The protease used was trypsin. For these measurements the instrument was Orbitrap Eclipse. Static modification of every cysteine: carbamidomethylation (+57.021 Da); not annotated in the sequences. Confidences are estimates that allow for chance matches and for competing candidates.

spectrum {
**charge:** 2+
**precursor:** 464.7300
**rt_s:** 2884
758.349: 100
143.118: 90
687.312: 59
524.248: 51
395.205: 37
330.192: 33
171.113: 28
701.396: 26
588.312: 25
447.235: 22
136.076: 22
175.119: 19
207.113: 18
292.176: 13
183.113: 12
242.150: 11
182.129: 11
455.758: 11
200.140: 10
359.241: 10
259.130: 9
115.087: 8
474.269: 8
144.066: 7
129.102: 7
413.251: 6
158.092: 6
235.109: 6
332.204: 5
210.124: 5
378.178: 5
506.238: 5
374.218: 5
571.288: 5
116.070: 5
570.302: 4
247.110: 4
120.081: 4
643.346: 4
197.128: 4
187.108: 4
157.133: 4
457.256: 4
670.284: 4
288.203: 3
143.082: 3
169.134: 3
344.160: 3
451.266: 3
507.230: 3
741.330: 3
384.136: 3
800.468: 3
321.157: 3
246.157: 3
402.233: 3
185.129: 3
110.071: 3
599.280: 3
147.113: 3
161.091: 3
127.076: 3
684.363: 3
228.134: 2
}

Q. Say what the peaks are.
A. y1 +R 175.119, y3 +GY 395.205, y4 +E 524.248, y5 +Y 687.312, y5²⁺ 344.160, y6 +A 758.349, b2 +GL 171.113, b3 +A 242.150, y1-NH3 158.092, y2-NH3 321.157, y3-NH3 378.178, y4-H2O 506.238, y5-NH3 670.284, y6-NH3 741.330, a2 143.118, LA-CO internal 157.133, LA internal 185.129, AY-CO internal 207.113, AY internal 235.109, imm. Y 136.076

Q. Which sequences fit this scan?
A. GLAYEGYR
Certainty: near certain
Likely co-fragmented peptide: QVINDALR/2 at m/z 464.76, with b2 228.134, y2 288.203, y3 359.241, y4 474.269, y5 588.312, y6 701.396, y7 800.468